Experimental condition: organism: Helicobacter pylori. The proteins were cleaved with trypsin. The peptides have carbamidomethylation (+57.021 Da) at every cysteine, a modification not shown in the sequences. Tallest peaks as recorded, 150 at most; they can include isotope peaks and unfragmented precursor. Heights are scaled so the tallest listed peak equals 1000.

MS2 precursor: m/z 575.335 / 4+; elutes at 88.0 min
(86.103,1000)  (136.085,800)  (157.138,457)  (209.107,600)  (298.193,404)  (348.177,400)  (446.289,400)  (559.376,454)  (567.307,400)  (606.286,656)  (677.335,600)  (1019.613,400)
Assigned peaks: b2 at 209.107, b7 2+ at 348.177, y4 at 446.289, y5 at 559.376, b6-H2O at 606.286, b7-H2O at 677.335, y9 at 1019.613
Assignment: AHQSLSAIPLSSSLYAIISVLK (confidence 0.40) or AHQSLSAIPISSSLYAIISVLK (confidence 0.20)
The I/L forms fit the peaks equally well.
Observed mass: 2297.311 Da